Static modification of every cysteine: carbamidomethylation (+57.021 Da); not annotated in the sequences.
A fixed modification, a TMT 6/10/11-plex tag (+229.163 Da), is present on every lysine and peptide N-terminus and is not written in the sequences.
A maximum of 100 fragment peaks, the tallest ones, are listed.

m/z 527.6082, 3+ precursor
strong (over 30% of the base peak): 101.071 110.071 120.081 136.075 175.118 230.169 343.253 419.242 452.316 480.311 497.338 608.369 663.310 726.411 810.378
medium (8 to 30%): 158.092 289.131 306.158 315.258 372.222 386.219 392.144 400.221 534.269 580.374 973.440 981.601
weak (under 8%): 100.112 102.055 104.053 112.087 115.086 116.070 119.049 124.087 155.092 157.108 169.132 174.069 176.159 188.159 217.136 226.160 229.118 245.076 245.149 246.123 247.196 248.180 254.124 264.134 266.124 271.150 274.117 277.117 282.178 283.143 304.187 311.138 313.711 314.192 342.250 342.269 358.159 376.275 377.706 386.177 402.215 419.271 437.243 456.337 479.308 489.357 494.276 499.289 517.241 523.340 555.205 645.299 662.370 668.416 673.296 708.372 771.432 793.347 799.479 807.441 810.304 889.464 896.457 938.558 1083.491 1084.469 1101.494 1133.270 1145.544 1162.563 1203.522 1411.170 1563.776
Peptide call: IHQYFEDIMR
Reliability: confident, 99%
Modifications: only the fixed ones
Chemical formula: C69[13C]4H110N17[15N]O19S
Theoretical neutral mass: 1579.8020 Da
Precursor mass error: +0.5 ppm
Backbone bonds with an ion: 9 of 9
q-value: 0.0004
Observed mass: 1579.803 Da
Peak identities: y1 (175.118) | y2 (306.158) | y3 (419.242) | y4 (534.269) | y5 (663.310) | y6 (810.378) | y7 (973.440) | y8 (1101.494) | b1 (343.253) | b2 (480.311) | b3 (608.369) | b4 (771.432) | b4++ (386.219) | b7 (1162.563) | y1-H2O (157.108) | y1-NH3 (158.092) | y2-NH3 (289.131) | y3-NH3 (402.215) | y4-NH3 (517.241) | y5-H2O (645.299) | y6-NH3 (793.347) | y8-H2O (1083.491) | y8-NH3 (1084.469) | b4-NH3++ (377.706) | b7-NH3 (1145.544) | a1 (315.258) | a2 (452.316) | a3 (580.374) | internal DI (229.118) | internal ED (245.076) | internal HQ (266.124) | internal FE (277.117) | internal YF-CO (283.143) | internal YF (311.138) | internal EDI (358.159) | internal FED (392.144) | internal YFED (555.205) | imm. Q (101.071) | imm. E (102.055) | imm. M (104.053) | imm. H (110.071) | imm. R-NH3 (112.087) | imm. F (120.081) | imm. Y (136.075) | tag ion (230.169)

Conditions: The sample derives from Nematostella vectensis. Experimental condition: material: decellularized mesoglea (extracellular matrix). The proteins were cleaved with trypsin. Mass spectrometer used: Q Exactive.